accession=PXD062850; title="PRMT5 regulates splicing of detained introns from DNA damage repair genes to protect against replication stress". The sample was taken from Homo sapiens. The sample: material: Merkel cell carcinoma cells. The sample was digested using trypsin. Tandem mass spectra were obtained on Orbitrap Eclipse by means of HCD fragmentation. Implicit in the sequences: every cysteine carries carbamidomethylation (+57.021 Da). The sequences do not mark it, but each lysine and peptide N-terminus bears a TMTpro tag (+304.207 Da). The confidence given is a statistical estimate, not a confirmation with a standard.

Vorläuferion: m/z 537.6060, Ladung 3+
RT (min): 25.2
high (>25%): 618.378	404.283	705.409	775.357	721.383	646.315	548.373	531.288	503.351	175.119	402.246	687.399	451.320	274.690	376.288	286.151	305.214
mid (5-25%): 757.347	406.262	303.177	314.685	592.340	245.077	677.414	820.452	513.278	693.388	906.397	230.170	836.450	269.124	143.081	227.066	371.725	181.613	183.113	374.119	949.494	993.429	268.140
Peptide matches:
* VVDSMEDEVQR (99%)
Theoretical neutral mass: 1609.7942 Da; Intensity explained: 71%; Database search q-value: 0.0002; Protein: Phenylalanine--tRNA ligase alpha subunit (FARSA, Q9Y285); Protein positions: 128-138
Matched peaks: 175.12 (y_1) | 227.07 (internal ED-18) | 245.08 (internal ED) | 286.15 (y_2-17) | 303.18 (y_2) | 305.21 (intact tag) | 374.12 (internal EDE) | 376.29 (a_1) | 402.25 (y_3) | 404.28 (b_1) | 503.35 (b_2) | 513.28 (y_4-18) | 531.29 (y_4) | 618.38 (b_3) | 646.32 (y_5) | 677.41 (a_4) | 687.40 (b_4-18) | 705.41 (b_4) | 757.35 (y_6-18) | 775.36 (y_6) | 836.45 (b_5) | 906.40 (y_7) | 993.43 (y_8)